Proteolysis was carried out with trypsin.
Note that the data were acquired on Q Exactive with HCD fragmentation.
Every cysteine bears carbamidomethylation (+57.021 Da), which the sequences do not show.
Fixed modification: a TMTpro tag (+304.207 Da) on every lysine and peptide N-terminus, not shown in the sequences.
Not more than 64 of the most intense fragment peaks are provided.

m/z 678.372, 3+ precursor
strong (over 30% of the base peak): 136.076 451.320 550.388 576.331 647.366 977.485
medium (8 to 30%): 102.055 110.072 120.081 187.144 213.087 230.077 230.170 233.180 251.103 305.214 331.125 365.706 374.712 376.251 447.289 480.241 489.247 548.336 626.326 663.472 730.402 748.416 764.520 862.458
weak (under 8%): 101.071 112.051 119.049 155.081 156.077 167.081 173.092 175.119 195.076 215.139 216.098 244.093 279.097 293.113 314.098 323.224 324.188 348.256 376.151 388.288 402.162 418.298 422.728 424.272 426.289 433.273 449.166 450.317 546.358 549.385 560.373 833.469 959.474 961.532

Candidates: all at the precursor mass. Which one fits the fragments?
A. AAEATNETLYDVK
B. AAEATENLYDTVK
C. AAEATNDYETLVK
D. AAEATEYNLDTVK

(C)
Matched ions (b and y): 8 for A, 7 for B, 11 for C and 7 for D.

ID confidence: 99%
Fragment assignments: 102.055 = Imm-E, 136.076 = Imm-Y, 155.081 = int AT-H2O, 173.092 = int AT, 187.144 = int TL-CO, 215.139 = int TL, 216.098 = int TN, 230.077 = int ND, 251.103 = int DY-CO, 279.097 = int DY, 293.113 = int YE, 305.214 = intact tag, 331.125 = int TND, 348.256 = a1, 376.251 = b1, 402.162 = int ATND, 447.289 = b2, 451.320 = y1, 548.336 = a3, 550.388 = y2, 576.331 = b3, 647.366 = b4, 663.472 = y3, 730.402 = b5-H2O, 748.416 = b5, 764.520 = y4, 862.458 = b6, 959.474 = b7-H2O, 977.485 = b7